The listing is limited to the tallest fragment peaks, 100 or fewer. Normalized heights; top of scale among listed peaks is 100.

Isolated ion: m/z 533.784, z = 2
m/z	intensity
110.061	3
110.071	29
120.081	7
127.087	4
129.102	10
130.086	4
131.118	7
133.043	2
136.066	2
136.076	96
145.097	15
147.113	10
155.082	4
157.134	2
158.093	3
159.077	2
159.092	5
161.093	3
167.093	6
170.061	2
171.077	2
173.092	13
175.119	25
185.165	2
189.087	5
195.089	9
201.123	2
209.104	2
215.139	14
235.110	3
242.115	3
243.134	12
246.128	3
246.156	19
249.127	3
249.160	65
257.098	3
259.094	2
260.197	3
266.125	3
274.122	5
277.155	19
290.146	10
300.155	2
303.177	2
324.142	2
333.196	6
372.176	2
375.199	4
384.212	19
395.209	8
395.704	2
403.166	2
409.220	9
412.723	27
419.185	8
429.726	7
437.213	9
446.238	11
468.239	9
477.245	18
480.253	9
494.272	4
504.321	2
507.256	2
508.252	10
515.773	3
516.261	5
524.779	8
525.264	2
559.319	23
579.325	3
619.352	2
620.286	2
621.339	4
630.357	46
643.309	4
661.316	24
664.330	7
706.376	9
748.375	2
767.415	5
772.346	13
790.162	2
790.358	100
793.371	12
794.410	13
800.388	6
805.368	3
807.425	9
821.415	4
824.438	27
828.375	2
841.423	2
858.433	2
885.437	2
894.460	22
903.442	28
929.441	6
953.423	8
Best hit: LEGHALAEAR (confidence 90%)
Molecular formula: C45H75N15O15
Calculated monoisotopic mass: 1065.5567 Da
Share of listed intensity explained: 34%
Bond coverage: 9 of 9
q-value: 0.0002
Source protein: Cytochrome P450 1B1 (Cyp1b1, Q64429)
Species: Mus musculus
Precursor neutral mass: 1065.553 Da
Cleavage: one end was not made by the enzyme
Peaks accounted for:
175.119: y1
246.156: y2
375.199: y3
446.238: y4
559.319: y5
630.357: y6
767.415: y7
384.212: y7++
824.438: y8
412.723: y8++
477.245: y9++
243.134: b2
300.155: b3
437.213: b4
508.252: b5
621.339: b6
821.415: b8
158.093: y1-NH3
468.239: y9-H2O++
215.139: a2
409.220: a4
480.253: a5
524.779: prec-H2O++
266.125: int(GHA)
110.071: Imm-H

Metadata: The material is from Mus musculus. The study asks how loss of TNFα in muscle affects myoblast differentiation and which proteins in the TNFα pathway change. Primary myoblasts from floxed control and TNFα conditional knockout mice were differentiated for 2 days, and their nuclear and cytoplasmic proteins were profiled separately. Recorded for this sample: material: primary myoblasts; genotype: floxed control (Tnf flox); time: 2 days differentiation; extract: cytoplasmic protein fraction. Peptides were produced with trypsin as the protease. Spectra were recorded on Orbitrap Exploris 480 using HCD fragmentation.